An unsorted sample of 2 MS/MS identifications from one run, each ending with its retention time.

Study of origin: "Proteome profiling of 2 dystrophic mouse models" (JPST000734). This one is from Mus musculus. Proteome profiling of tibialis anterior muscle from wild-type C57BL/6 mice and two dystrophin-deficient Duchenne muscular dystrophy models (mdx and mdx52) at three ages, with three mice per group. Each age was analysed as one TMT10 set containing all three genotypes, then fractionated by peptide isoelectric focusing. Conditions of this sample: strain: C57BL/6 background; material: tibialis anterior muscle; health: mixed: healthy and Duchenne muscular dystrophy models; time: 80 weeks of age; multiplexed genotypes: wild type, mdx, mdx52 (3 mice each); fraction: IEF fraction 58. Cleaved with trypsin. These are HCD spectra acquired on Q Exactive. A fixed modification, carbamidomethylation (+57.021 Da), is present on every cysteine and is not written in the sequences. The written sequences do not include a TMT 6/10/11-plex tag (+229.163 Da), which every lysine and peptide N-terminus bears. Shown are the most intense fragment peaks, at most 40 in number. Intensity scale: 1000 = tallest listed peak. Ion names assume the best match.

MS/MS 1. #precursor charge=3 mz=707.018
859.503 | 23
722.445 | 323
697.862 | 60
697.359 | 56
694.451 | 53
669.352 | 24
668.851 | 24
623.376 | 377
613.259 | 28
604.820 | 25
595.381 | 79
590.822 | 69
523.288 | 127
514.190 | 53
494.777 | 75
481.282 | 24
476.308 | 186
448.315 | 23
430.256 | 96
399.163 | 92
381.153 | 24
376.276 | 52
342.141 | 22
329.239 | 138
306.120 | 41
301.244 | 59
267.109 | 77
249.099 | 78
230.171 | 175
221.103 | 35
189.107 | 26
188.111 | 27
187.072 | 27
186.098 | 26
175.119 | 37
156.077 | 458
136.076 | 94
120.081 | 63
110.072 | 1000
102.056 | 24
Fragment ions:
mz,ion
102.056,E immonium
110.072,H immonium
120.081,F immonium
136.076,Y immonium
156.077,y1
187.072,internal-EG
230.171,intact tag
267.109,y2-H2O
301.244,a1
329.239,b1
342.141,y3
381.153,y4-H2O
399.163,y4
430.256,b5(2+)
448.315,a2
476.308,b2
494.777,b6(2+)
514.190,y5
523.288,b7(2+)
595.381,a3
604.820,b8(2+)
613.259,y6
623.376,b3
668.851,b9(2+)
669.352,b9(2+) M+1
694.451,a4
697.359,b10(2+)
697.862,b10(2+) M+1
722.445,b4
859.503,b5
Matches: {"VFFVHEGYQGLVDGGEH": 0.99}
RT (min): 48.6

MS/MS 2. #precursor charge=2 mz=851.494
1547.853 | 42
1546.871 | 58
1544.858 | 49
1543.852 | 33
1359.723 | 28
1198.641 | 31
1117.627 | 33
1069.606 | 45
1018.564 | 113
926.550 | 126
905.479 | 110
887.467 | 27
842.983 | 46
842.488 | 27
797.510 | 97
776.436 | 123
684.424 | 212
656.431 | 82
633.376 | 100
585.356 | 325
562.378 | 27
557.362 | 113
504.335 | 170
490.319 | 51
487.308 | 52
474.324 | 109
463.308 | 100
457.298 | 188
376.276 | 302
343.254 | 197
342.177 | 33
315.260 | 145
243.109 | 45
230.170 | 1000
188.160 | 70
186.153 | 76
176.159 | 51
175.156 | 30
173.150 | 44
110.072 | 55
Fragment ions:
mz,ion
230.170,intact tag
243.109,internal-NQ
315.260,a1
342.177,internal-NQV
343.254,b1
376.276,y1
457.298,b2
487.308,y2-NH3
504.335,y2
557.362,a3
585.356,b3
633.376,y3
656.431,a4
684.424,b4
776.436,y4
797.510,b5
842.488,p-H2O(2+)
842.983,p-NH3(2+)
887.467,y5-H2O
905.479,y5
926.550,b6
1018.564,y6
1069.606,b7
1117.627,y7
1359.723,y9
Matches: {"LNQVLEE(me)EQK": 0.90}
RT (min): 46.7